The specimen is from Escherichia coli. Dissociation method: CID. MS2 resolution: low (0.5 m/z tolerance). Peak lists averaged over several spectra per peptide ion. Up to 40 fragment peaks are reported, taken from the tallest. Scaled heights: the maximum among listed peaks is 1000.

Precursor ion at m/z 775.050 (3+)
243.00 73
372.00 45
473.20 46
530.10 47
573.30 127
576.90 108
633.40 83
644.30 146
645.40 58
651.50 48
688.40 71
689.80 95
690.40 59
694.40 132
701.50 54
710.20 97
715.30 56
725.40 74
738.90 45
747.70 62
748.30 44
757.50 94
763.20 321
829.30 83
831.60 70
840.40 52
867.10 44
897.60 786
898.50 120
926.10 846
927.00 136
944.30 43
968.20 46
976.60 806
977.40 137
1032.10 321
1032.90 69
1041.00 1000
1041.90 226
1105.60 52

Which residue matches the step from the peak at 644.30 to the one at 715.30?
Measured gap 71.00 versus residue mass 71.04: a match to alanine (A).

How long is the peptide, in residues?
Its length is 23 residues.

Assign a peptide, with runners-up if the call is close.
LEETGPC(+57.02)SAILHADNAAGQVAAK
Posterior probability: 99%

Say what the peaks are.
243.00 b2, 372.00 b3, 473.20 b4, 530.10 b5, 573.30 y6, 576.90 y12++, 633.40 y13++, 644.30 y7, 645.40 y7 isotope, 651.50 y20+++, 689.80 y14++, 694.40 y21+++, 715.30 y8, 725.40 y15++, 738.90 b14-H2O++, 747.70 b14++, 829.30 y9, 897.60 y18++, 926.10 y19++, 944.30 y10, 976.60 y20++, 1032.10 y21-H2O++, 1041.00 y21++, 1105.60 y22++